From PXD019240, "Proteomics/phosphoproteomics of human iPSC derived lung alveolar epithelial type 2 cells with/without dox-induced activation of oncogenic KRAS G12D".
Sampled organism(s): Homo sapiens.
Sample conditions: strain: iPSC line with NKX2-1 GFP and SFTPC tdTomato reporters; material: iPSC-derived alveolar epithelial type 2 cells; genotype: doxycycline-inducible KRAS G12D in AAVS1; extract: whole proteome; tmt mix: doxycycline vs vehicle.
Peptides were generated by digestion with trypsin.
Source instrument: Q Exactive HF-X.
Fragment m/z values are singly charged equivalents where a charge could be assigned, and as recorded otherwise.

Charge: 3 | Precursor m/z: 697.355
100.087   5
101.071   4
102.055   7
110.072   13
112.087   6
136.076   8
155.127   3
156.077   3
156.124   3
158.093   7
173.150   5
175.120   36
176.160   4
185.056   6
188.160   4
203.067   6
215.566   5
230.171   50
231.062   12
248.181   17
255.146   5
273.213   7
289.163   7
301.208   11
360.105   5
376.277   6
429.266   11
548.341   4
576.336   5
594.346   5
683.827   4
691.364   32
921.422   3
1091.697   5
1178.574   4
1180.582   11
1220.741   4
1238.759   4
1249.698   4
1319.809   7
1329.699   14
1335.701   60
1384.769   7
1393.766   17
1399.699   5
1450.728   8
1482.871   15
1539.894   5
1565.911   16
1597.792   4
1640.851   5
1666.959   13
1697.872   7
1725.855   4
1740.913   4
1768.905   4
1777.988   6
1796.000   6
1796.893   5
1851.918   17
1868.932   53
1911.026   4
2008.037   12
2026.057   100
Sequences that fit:
1. [TMT6plex]-AQFN[Deamidated]GK[TMT6plex]GSYGNGGAM[Oxidation]R [very high]
Mods: a TMT 6/10/11-plex tag on the N-terminus, deamidation on N4, a TMT 6/10/11-plex tag on K6 and oxidation on M15; Theoretical neutral mass: 2089.0417 Da; Explained intensity: 39%; Bonds covered: 9 of 15; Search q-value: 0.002; Protein: ADP-ribosylhydrolase ARH3 (ADPRS, Q9NX46); Protein positions: 141-156; Organism: Homo sapiens; Residues the ladder does not order: G5-S8, Y9-G12
Fragment matches: 101.071 -> immonium Q, 112.087 -> immonium R-NH3, 136.076 -> immonium Y, 158.093 -> y1-NH3, 175.120 -> y1, 230.171 -> tag ion, 273.213 -> a1, 301.208 -> b1, 429.266 -> b2, 548.341 -> a3, 576.336 -> b3, 691.364 -> b4, 921.422 -> y10-CH4SO, 1249.698 -> b8, 1335.701 -> y12-CH4SO, 1399.699 -> y12, 1450.728 -> y13-CH4SO, 1597.792 -> y14-CH4SO, 1640.851 -> b12, 1697.872 -> b13, 1725.855 -> y15-CH4SO, 1740.913 -> a14, 1768.905 -> b14